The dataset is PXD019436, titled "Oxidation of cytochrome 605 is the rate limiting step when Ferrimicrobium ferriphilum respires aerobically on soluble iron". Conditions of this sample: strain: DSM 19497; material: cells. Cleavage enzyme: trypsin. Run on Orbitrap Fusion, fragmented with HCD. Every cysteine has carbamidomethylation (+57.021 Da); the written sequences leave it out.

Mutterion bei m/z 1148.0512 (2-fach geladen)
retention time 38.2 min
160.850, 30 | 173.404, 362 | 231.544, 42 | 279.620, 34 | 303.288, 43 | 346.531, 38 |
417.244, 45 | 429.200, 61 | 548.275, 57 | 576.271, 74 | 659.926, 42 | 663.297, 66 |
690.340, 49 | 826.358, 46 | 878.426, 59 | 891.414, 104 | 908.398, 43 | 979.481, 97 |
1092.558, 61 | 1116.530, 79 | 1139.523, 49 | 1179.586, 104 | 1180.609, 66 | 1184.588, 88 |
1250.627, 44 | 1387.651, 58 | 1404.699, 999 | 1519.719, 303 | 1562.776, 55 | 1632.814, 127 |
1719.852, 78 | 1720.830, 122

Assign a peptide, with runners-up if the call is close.
AIDEFSLDPGASITSTSADELR
Confidence in the match: 0.99

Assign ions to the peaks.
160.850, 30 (?) | 173.404, 362 (?) | 231.544, 42 (?) | 279.620, 34 (?) | 303.288, 43 (?) | 346.531, 38 (?) |
417.244, 45 (y3) | 429.200, 61 (b4) | 548.275, 57 (a5) | 576.271, 74 (b5) | 659.926, 42 (?) | 663.297, 66 (b6) |
690.340, 49 (y6) | 826.358, 46 (?) | 878.426, 59 (y8) | 891.414, 104 (b8) | 908.398, 43 (?) | 979.481, 97 (y9) |
1092.558, 61 (y10) | 1116.530, 79 (b11) | 1139.523, 49 (precursor-NH3^2+) | 1179.586, 104 (y11) | 1180.609, 66 (?) | 1184.588, 88 (?) |
1250.627, 44 (y12) | 1387.651, 58 (y14-NH3) | 1404.699, 999 (y14) | 1519.719, 303 (y15) | 1562.776, 55 (?) | 1632.814, 127 (y16) |
1719.852, 78 (y17) | 1720.830, 122 (?)

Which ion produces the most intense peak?
The peak at m/z 1404.699 comes from y14, that is, the last 14 residues (PGASITSTSADELR), charge 1+.

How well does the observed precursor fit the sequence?
Using the theoretical m/z of 1148.0530, one obtains an error of -1.5 ppm.

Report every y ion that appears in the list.
y3, y6, y8, y9, y10, y11, y12, y14, y15, y16 and y17.

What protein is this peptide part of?
Nicotinate phosphoribosyltransferase (pncB1, A0A0D8FYM0), residues 373 to 394.